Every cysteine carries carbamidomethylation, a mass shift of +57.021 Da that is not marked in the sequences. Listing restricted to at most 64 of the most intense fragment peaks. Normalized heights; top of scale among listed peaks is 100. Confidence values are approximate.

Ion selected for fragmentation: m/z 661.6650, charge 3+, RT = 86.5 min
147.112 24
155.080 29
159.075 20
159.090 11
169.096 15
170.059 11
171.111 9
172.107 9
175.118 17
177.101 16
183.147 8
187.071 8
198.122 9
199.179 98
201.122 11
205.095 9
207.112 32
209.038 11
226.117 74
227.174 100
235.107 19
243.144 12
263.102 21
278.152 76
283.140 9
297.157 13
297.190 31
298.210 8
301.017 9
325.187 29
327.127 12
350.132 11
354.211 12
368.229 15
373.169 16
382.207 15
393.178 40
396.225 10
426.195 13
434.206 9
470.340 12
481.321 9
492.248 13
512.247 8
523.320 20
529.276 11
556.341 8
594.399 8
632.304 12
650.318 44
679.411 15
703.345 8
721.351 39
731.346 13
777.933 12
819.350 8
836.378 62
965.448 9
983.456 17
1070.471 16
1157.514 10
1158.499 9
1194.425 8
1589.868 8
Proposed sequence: LLAPGAVGFSSFDAGTVDMK
Estimated probability: 0.99
PTMs: none
Formula: C89H139N21O28S
Error: -4.4 ppm
Explained intensity: 76%
Bond coverage: 14 of 19
Taxon: Nitrospira moscoviensis
Neutral mass: 1981.973 Da
Peak identities:
* 227.174 = b_2
* 199.179 = a_2
* 278.152 = y_2
* 226.117 = internal-APG
* 836.378 = y_8
* 650.318 = y_6
* 393.178 = y_3
* 721.351 = y_7
* 207.112 = internal-FS-CO
* 155.080 = internal-PG
* 325.187 = internal-PGAV
* 147.112 = y_1
* 263.102 = internal-FD
* 523.320 = b_6
* 159.075 = internal-GT
* 235.107 = internal-FS
* 983.456 = y_9
* 177.101 = internal-GF-CO
* 373.169 = internal-GTVD
* 1070.471 = y_10
* 169.096 = internal-AP
* 382.207 = internal-PGAVG
* 679.411 = b_8
* 297.157 = internal-APGA
* 492.248 = y_4
* 632.304 = y_6-H2O
* 201.122 = internal-TV
* 350.132 = internal-SFD
* 529.276 = internal-PGAVGF
* 1157.514 = y_11
* 171.111 = internal-AV
* 205.095 = internal-GF
* 965.448 = y_9-H2O
* 819.350 = y_8-NH3
* 298.210 = b_3
* 187.071 = internal-DA
* 703.345 = y_7-H2O

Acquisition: Organism(s): Nitrospira moscoviensis. Sample conditions: run type: fraction series; strain: M-1; genome: NZ_CP011801.1; material: cells; medium: NOB mineral salts medium with nitrite; setting: membrane bioreactor, steady state; extract: soluble protein fraction, high pH reversed-phase fractionated; fraction: high pH fraction 7. Cleaved with trypsin. For these measurements the instrument was Q Exactive.